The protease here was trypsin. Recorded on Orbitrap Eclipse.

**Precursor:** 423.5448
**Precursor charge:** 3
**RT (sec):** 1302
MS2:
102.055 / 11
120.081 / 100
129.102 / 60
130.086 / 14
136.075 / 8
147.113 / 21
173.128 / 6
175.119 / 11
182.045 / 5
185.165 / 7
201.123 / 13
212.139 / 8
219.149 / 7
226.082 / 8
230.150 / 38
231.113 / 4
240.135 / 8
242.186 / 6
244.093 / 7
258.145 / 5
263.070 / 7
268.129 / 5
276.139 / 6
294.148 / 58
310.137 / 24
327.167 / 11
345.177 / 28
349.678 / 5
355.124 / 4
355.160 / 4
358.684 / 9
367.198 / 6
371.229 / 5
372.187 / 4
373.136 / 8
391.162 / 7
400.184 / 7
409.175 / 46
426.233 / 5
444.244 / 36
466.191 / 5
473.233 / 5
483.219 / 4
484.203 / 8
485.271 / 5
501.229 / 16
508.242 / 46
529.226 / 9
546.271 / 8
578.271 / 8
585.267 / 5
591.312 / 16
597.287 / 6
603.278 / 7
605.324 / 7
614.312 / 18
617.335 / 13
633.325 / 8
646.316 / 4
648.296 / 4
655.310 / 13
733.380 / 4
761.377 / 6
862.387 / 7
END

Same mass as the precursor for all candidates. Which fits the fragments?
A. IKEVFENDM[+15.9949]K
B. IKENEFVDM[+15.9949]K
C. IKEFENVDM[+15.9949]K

Best fit: B
Looking at matched b and y ions, we get 6 for A, 11 for B and 8 for C.

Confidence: secure, 99%
Fragment annotation: {"102.06": "Imm-E", "120.08": "Imm-F", "129.10": "y1-H2O", "130.09": "y1-NH3", "147.11": "y1", "226.08": "internal-EN-H2O", "230.15": "y2-CH4SO", "240.14": "internal-KE-H2O", "242.19": "b2", "244.09": "internal-EN", "258.15": "internal-KE", "263.07": "internal-DM[+15.9949]", "276.14": "y2-H2O", "294.15": "y2", "345.18": "y3-CH4SO", "355.12": "internal-ENE-H2O", "371.23": "b3", "372.19": "b6-H2O^2", "373.14": "internal-ENE", "391.16": "y3-H2O", "409.18": "y3", "444.24": "y4-CH4SO", "485.27": "b4", "501.23": "internal-KENE", "508.24": "y4", "546.27": "y9-CH4SO^2", "578.27": "y9^2", "591.31": "y5-CH4SO", "597.29": "b5-NH3", "614.31": "b5", "655.31": "y5", "761.38": "b6"}